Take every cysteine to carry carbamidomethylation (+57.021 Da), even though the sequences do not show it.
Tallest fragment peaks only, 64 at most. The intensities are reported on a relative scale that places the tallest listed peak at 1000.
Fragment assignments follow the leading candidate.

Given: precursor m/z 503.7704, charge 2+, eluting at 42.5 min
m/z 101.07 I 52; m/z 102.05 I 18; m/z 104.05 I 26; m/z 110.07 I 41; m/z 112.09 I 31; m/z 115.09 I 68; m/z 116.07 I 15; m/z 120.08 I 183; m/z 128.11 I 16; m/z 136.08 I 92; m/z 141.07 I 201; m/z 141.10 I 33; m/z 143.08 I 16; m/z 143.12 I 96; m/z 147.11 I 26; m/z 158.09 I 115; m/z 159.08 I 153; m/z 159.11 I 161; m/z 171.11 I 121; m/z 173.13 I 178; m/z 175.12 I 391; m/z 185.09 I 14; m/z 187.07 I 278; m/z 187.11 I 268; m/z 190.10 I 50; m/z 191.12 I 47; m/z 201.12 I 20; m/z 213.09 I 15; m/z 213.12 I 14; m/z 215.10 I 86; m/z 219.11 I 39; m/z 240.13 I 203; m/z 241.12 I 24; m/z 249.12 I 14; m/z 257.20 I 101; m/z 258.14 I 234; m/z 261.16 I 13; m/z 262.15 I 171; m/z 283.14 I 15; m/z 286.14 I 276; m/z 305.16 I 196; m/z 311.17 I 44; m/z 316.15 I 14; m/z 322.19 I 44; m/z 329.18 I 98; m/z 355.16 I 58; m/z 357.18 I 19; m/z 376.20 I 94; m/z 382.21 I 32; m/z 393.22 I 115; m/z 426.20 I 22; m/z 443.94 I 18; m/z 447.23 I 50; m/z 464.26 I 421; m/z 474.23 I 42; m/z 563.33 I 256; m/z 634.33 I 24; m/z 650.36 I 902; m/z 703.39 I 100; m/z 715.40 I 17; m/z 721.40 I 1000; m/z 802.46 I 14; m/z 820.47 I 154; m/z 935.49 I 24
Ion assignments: Imm-R-NH3 112.09, AA-CO internal 115.09, Imm-F 120.08, AA internal 143.08, VA-CO internal 143.12, y1-NH3 158.09, a2 159.08, SV-CO internal 159.11, VA internal 171.11, y1 175.12, b2 187.07, SV internal 187.11, AF-CO internal 191.12, DV internal 215.10, AF internal 219.11, a3 258.14, b3 286.14, y2-NH3 305.16, y2 322.19, a4 329.18, b4 357.18, y3-NH3 376.20, y3 393.22, b5-H2O 426.20, y4-NH3 447.23, y4 464.26, y5 563.33, y6 650.36, y7-H2O 703.39, y7 721.40, y8-H2O 802.46, y8 820.47, y9 935.49
ID: ADVASVAAFR
P(correct): 0.99
PTMs: none
Molecular formula: C44H71N13O14
Theoretical neutral mass: 1005.5243 Da
Explained intensity: 79%
Bond coverage: 9 of 9
Protein: 5'-nucleotidase, C-terminal domain protein (Modular protein) (FUT82_02800, A0A0B7GW18)
Location: 412-421
Neutral mass: 1005.526 Da

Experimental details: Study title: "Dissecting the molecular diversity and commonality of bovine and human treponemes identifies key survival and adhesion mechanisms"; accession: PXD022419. Experimental condition: material: cell pellet. Protease for the digest: trypsin. The instrument used was Q Exactive.